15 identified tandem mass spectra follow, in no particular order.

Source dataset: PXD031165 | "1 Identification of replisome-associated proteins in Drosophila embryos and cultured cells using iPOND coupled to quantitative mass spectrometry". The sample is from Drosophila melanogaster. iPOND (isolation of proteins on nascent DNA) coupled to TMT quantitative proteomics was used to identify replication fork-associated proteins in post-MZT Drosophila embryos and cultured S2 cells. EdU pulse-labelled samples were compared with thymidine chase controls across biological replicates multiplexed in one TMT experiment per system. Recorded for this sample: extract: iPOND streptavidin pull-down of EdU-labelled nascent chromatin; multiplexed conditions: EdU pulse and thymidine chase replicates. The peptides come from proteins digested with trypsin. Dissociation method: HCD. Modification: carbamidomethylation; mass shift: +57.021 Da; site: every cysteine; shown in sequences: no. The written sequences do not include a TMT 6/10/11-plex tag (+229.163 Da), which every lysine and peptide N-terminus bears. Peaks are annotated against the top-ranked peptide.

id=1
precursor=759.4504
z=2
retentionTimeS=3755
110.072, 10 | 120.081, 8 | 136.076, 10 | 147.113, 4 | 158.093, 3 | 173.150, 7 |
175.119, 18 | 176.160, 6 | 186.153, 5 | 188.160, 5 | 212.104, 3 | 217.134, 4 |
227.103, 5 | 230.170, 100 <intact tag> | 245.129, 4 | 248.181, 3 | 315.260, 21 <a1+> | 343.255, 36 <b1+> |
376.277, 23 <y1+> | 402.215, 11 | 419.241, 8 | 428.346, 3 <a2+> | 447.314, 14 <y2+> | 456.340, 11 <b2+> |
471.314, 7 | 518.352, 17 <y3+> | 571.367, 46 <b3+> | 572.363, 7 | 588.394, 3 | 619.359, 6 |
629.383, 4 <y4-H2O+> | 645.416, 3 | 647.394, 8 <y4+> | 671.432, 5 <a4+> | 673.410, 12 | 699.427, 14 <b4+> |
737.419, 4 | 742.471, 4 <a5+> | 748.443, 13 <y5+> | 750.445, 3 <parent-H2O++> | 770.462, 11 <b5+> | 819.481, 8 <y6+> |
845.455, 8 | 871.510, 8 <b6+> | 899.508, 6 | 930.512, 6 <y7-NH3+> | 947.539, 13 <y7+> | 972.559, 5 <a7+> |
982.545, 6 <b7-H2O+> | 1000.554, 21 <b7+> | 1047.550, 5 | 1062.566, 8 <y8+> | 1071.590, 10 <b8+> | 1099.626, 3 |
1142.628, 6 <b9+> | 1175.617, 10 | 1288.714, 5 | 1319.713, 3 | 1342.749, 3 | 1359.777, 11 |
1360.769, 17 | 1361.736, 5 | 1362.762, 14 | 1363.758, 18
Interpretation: LLDQATEAAK (high)
Theoretical neutral mass: 1516.8867 Da; Share of listed intensity explained: 62%; Taxon: Drosophila melanogaster; Order not fixed by the main ion series: none

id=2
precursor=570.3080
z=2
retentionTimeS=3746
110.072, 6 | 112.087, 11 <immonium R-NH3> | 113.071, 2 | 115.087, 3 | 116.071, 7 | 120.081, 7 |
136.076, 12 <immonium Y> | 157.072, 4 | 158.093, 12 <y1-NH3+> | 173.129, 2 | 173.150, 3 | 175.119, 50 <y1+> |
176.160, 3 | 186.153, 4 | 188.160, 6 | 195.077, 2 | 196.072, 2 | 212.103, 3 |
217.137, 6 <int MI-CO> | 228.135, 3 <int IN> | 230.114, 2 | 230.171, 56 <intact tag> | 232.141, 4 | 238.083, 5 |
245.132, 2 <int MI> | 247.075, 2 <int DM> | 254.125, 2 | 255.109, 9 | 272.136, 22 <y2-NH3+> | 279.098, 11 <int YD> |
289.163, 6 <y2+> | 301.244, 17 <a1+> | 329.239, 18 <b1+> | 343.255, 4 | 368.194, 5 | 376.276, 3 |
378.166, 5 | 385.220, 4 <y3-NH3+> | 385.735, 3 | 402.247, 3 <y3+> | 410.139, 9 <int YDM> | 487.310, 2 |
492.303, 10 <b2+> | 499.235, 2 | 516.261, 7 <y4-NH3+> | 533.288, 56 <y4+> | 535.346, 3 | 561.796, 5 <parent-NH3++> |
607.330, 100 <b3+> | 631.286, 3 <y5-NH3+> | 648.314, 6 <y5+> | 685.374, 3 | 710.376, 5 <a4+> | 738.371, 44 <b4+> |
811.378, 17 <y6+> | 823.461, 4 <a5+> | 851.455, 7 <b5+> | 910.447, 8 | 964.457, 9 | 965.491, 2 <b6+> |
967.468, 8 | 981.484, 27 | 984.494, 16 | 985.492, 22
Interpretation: VYDMINR (high)
Theoretical neutral mass: 1138.6008 Da; Share of listed intensity explained: 72%; Order not fixed by the main ion series: none

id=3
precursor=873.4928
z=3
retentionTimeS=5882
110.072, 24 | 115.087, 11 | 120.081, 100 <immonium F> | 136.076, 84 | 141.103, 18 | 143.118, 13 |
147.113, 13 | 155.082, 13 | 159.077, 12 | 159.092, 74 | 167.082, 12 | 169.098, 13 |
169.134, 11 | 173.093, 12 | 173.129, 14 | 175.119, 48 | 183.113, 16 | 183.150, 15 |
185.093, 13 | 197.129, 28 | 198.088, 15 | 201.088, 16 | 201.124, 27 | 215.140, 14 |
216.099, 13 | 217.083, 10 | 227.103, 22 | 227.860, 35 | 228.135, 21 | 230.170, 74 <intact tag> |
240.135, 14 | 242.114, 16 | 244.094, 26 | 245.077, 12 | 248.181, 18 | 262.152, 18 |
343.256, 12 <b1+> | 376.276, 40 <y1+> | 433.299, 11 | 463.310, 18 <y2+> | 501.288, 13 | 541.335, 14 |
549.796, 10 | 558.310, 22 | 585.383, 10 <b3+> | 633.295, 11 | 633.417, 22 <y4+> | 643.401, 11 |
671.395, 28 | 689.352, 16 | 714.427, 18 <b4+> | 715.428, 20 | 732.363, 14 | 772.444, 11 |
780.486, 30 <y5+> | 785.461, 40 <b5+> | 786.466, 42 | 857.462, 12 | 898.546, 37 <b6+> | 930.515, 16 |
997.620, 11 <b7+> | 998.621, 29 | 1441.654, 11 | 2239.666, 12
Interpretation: LLEEAIVLNEDEQIFGLSK (high)
Theoretical neutral mass: 2617.4620 Da; Share of listed intensity explained: 29%; Taxon: Drosophila melanogaster; Order not fixed by the main ion series: L2-E3, L8-I14, G16-L17

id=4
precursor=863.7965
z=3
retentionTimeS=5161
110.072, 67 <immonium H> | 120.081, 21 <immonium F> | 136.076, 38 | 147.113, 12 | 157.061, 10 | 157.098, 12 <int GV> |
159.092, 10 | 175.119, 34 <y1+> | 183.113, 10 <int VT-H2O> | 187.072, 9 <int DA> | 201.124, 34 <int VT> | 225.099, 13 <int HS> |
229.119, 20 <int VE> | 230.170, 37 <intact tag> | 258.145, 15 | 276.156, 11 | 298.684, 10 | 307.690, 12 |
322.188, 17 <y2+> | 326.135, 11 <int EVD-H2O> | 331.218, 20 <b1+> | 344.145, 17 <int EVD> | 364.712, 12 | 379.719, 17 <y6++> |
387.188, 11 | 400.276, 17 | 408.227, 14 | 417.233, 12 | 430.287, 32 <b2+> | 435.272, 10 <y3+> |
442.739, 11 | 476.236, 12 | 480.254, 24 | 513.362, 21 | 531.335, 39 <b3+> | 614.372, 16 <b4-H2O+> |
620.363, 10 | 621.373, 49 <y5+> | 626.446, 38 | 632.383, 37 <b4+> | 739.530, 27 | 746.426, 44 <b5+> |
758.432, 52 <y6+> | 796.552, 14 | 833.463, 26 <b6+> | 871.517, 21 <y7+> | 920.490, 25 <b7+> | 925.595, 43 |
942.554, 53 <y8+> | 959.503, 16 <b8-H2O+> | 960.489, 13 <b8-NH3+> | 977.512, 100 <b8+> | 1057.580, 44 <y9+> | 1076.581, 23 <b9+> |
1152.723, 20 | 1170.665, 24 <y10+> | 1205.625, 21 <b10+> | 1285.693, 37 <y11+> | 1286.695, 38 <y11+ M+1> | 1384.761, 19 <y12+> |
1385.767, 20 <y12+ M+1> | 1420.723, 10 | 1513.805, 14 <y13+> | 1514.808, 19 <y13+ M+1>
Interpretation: TVTTNSSGVEVDIDALHSVLFR (high)
Theoretical neutral mass: 2588.3649 Da; Share of listed intensity explained: 73%; Order not fixed by the main ion series: S18-V19

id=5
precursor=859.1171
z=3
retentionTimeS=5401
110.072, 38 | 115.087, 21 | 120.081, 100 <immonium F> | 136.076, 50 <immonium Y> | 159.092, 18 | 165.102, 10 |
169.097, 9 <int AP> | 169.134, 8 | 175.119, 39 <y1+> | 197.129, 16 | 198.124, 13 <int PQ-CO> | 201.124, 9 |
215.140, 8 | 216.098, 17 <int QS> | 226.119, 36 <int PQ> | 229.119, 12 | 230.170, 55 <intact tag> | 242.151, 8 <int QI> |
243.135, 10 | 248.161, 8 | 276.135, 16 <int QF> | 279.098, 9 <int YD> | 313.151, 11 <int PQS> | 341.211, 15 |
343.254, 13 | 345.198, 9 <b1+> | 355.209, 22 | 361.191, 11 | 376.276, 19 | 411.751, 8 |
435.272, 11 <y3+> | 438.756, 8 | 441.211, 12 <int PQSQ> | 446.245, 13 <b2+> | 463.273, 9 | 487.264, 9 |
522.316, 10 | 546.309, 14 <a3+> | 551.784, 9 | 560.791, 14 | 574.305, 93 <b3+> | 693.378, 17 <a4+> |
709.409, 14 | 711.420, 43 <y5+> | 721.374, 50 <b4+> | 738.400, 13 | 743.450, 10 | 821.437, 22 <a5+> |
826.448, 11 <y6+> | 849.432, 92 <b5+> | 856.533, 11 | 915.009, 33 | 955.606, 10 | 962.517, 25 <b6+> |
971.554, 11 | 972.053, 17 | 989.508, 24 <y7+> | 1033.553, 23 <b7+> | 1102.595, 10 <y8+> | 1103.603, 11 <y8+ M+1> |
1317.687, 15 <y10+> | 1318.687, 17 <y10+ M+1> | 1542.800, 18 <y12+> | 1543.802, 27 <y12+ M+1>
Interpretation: DTQFQIAPQSQIYDYILFR (high)
Theoretical neutral mass: 2574.3321 Da; Share of listed intensity explained: 68%; Taxon: Drosophila melanogaster; Order not fixed by the main ion series: P8-Q9, S10-Q11, Y15-I16, L17-F18

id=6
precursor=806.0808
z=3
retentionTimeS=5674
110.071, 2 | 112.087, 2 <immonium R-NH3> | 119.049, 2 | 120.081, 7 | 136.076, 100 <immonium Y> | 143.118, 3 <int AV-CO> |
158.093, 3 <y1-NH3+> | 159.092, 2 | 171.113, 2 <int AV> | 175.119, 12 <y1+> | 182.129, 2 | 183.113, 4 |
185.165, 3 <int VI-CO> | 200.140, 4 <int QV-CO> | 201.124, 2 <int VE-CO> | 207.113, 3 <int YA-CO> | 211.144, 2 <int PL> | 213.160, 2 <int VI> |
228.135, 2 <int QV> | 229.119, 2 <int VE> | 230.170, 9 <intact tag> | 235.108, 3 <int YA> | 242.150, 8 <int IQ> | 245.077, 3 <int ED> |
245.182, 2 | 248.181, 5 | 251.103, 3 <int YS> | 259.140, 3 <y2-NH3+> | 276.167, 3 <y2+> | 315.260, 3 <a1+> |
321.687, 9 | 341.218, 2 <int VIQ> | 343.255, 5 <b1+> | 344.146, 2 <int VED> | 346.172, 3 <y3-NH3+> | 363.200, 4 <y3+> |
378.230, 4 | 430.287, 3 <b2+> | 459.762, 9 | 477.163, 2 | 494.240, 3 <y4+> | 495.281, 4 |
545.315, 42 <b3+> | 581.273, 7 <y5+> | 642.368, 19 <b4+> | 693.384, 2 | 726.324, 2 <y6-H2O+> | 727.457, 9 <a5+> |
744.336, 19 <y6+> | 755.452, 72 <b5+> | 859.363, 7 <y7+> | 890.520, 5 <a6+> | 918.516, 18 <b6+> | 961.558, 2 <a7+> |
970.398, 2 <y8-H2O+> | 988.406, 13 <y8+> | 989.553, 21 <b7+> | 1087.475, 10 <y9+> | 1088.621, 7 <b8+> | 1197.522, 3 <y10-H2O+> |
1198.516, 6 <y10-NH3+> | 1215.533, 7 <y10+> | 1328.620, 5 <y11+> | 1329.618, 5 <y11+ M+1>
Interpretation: ISDPLYAVIQVEDYSMSTR (high)
Theoretical neutral mass: 2415.2195 Da; Share of listed intensity explained: 90%; Taxon: Drosophila melanogaster; Order not fixed by the main ion series: none

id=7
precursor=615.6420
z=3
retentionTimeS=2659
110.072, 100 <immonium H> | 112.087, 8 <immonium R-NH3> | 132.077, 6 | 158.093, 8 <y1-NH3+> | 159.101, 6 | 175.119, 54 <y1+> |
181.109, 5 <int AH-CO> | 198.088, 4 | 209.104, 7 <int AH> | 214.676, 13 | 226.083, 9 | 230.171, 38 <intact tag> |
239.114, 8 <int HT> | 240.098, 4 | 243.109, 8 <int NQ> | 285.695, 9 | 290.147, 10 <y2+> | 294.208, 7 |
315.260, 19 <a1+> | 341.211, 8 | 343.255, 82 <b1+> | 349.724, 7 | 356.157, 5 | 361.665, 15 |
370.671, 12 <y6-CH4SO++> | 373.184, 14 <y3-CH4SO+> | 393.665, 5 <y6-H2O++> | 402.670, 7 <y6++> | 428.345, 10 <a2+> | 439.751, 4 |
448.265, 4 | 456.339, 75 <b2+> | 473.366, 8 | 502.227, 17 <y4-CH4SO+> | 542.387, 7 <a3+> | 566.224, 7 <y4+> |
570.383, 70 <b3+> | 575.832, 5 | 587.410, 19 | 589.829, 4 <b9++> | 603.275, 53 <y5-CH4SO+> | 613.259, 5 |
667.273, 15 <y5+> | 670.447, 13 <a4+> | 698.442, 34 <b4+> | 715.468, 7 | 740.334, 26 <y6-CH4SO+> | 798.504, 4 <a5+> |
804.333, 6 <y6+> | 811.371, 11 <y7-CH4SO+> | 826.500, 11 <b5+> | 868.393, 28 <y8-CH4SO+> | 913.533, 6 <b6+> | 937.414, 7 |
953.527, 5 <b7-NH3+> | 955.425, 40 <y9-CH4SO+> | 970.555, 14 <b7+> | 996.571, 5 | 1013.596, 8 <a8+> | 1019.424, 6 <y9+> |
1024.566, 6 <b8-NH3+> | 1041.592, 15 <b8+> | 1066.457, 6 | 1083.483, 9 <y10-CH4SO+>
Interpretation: LINQQSGAHTEM[Oxidation]DR (high)
Theoretical neutral mass: 1843.9050 Da; Share of listed intensity explained: 84%; Taxon: Drosophila melanogaster; Order not fixed by the main ion series: E11-M12

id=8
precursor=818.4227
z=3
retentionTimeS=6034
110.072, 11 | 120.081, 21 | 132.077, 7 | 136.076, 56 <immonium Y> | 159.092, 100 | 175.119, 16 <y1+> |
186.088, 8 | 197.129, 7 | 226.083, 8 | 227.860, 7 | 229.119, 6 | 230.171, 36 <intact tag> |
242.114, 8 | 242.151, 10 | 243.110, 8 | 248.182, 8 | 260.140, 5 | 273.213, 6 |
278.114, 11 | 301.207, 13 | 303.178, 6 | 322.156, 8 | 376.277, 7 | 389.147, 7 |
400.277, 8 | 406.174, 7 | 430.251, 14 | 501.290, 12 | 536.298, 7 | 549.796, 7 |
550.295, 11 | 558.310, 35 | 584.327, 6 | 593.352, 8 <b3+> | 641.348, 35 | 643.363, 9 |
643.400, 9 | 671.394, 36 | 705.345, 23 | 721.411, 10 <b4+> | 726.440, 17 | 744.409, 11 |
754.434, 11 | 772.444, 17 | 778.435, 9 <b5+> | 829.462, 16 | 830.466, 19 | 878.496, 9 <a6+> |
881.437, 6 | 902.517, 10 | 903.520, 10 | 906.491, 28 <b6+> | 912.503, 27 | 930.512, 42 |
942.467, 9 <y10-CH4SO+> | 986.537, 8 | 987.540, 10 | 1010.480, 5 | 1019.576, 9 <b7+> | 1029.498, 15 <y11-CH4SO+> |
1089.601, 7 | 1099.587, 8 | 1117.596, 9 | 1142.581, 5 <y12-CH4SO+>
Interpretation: YLSQGQIVEISGGGELM[Oxidation]SSPR (fairly high)
Theoretical neutral mass: 2452.2471 Da; Share of listed intensity explained: 23%; Order not fixed by the main ion series: Y1-S3, V8-P20

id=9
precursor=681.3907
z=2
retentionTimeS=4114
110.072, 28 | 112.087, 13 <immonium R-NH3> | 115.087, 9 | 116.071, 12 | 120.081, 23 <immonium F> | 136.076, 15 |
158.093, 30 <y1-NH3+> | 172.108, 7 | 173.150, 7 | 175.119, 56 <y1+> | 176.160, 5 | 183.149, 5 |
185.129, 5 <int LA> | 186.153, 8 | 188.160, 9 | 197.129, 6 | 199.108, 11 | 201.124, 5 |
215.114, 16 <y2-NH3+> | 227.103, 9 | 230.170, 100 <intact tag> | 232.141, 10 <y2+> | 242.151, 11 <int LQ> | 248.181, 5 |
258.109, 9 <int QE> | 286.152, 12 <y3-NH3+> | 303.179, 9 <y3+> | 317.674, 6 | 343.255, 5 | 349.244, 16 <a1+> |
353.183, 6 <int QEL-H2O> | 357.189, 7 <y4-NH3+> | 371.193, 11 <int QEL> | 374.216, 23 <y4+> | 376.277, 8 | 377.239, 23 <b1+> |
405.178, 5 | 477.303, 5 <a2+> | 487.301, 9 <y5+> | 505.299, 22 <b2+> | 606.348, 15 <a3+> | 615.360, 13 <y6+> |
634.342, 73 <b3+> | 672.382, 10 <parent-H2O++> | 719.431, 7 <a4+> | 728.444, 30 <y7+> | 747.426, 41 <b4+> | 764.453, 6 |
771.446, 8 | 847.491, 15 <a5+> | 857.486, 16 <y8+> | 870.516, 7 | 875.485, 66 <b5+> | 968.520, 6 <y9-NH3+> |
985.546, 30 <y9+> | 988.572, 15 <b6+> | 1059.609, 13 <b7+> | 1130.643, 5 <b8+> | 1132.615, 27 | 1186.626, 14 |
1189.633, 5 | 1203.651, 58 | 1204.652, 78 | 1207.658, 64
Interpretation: FQELQLAAGR (high)
Theoretical neutral mass: 1360.7666 Da; Share of listed intensity explained: 64%; Order not fixed by the main ion series: none

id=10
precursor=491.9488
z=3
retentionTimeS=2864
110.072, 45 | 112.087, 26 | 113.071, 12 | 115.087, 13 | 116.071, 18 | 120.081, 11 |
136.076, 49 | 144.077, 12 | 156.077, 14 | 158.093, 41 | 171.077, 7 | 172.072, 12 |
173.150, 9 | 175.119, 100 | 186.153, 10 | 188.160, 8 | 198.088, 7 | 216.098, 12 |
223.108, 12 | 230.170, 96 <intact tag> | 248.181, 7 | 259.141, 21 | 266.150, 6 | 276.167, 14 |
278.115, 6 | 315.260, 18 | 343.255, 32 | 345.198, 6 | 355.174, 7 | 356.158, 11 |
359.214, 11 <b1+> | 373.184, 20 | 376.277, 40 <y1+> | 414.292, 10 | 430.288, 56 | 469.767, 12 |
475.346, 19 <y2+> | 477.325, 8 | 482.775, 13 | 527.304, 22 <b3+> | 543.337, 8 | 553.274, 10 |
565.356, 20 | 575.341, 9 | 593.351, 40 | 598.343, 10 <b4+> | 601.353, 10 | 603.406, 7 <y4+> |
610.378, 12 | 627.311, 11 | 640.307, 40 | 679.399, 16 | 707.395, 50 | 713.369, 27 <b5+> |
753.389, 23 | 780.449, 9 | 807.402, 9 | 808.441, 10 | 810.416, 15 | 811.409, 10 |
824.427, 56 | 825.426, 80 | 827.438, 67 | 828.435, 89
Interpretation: EPAADASGAVK (fairly high)
Theoretical neutral mass: 1472.8241 Da; Share of listed intensity explained: 16%; Order not fixed by the main ion series: P2-A3, A6-S7, G8-A9

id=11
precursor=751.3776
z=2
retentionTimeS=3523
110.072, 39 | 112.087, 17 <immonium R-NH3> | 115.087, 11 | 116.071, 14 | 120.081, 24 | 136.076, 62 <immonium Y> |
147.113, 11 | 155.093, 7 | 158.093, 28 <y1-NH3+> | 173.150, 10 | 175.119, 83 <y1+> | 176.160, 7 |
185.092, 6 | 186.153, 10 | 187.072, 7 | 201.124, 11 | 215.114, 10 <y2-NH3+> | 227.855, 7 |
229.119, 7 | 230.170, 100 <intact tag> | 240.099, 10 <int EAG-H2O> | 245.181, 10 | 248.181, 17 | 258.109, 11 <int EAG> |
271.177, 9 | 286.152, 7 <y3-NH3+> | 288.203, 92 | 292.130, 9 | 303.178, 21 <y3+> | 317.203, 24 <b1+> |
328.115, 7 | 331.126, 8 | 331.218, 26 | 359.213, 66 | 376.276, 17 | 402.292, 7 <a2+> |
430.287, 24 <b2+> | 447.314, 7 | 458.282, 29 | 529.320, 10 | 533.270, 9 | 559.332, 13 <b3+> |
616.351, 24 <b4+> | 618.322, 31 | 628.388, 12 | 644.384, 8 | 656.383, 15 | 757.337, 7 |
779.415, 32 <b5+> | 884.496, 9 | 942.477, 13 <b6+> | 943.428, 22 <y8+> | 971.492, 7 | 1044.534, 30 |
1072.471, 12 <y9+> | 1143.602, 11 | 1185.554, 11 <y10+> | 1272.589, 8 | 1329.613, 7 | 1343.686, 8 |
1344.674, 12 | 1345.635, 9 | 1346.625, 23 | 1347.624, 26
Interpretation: SIEGYYQEAGR (high)
Theoretical neutral mass: 1500.7412 Da; Share of listed intensity explained: 43%; Taxon: Drosophila melanogaster; Order not fixed by the main ion series: Q7-E8, A9-G10

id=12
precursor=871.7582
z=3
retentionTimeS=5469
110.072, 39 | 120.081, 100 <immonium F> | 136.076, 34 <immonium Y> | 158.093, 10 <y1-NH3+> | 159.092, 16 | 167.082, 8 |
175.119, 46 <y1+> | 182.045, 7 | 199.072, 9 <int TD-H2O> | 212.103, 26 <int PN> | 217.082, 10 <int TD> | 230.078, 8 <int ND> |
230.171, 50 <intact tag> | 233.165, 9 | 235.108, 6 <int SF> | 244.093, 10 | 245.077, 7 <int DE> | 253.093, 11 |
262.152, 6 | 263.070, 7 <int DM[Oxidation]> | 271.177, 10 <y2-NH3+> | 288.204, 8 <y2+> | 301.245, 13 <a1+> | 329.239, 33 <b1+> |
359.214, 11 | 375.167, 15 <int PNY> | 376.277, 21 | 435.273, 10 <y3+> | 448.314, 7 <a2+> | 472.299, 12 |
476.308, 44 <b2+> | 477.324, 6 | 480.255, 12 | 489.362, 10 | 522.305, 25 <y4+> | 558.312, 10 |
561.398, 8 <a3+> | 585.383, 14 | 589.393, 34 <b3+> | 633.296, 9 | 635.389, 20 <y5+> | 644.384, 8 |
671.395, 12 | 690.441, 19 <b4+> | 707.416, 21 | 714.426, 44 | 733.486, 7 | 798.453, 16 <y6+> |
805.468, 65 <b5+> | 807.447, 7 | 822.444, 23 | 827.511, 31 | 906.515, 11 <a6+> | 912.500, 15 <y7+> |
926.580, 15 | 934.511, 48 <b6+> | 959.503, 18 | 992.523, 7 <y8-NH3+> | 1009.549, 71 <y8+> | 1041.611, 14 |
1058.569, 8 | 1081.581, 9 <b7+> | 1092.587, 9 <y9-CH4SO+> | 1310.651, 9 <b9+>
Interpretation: VFITDEFNDM[Oxidation]M[Oxidation]PNYLSFIR (high)
Theoretical neutral mass: 2612.2494 Da; Share of listed intensity explained: 66%; Taxon: Drosophila melanogaster; Order not fixed by the main ion series: N8-D9

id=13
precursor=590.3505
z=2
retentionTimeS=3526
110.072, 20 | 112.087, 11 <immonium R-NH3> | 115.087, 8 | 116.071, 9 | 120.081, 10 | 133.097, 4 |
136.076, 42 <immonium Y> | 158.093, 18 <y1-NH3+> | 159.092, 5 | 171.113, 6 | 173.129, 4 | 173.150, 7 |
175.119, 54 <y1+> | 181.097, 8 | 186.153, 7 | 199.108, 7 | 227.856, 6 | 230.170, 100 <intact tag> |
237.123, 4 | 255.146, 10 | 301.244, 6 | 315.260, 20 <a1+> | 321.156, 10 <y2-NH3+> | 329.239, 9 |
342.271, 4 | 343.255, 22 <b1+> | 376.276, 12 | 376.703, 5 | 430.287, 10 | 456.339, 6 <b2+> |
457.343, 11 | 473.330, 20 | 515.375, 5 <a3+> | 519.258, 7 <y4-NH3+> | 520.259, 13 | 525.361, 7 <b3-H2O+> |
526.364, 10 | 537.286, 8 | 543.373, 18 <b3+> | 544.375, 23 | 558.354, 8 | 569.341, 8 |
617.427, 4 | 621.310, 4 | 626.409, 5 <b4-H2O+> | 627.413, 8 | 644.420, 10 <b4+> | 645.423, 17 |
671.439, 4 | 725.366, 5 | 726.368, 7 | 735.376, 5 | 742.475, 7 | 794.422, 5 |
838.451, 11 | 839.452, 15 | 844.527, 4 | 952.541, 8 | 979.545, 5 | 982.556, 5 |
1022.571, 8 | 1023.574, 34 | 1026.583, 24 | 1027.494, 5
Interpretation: IISTPTYR (fairly high)
Theoretical neutral mass: 1178.6862 Da; Share of listed intensity explained: 43%; Order not fixed by the main ion series: P5-Y7

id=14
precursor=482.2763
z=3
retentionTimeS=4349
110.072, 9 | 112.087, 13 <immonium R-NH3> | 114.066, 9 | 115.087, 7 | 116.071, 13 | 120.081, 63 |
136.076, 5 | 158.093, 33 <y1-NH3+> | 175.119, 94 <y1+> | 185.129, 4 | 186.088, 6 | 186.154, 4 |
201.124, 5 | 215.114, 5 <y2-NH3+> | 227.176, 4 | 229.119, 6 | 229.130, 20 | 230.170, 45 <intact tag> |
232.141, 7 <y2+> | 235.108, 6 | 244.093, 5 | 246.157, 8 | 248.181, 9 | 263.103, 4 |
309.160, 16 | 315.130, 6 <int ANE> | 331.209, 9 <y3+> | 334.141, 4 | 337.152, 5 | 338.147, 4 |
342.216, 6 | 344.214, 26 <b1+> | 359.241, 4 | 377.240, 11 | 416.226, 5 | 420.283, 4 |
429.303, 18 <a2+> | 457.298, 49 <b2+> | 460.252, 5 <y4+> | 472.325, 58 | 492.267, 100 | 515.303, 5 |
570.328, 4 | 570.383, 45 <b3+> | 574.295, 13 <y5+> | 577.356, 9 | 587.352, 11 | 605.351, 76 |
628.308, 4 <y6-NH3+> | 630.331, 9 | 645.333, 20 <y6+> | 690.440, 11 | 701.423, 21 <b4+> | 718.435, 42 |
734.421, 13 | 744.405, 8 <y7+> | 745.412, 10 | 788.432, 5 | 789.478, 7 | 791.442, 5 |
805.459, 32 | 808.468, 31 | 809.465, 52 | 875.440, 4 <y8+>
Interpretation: NILMVANEVGR (high)
Theoretical neutral mass: 1443.8071 Da; Share of listed intensity explained: 37%; Taxon: Drosophila melanogaster; Order not fixed by the main ion series: none

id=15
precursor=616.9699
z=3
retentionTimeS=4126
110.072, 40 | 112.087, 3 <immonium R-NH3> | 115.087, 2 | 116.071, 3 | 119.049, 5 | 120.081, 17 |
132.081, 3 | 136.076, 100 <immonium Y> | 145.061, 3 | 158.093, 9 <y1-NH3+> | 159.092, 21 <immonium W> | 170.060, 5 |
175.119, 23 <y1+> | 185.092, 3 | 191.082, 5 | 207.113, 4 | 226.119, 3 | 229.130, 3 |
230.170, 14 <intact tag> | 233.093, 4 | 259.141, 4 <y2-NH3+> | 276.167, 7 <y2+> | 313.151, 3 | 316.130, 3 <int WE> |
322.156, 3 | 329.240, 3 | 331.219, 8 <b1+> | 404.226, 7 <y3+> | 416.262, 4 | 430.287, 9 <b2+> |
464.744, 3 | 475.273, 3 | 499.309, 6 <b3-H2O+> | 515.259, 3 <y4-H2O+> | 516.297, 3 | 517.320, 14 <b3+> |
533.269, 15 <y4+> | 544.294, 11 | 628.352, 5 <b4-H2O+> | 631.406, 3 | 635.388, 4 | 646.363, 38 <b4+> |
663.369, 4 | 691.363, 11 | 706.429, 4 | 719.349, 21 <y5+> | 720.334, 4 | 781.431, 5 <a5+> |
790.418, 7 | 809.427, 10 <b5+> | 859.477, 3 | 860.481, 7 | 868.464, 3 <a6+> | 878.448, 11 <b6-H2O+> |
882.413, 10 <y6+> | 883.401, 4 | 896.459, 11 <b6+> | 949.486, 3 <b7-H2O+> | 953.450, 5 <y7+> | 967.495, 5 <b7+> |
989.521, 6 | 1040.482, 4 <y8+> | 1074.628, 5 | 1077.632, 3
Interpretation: TVSEYSAYWEQTR (high)
Theoretical neutral mass: 1847.8893 Da; Share of listed intensity explained: 66%; Order not fixed by the main ion series: none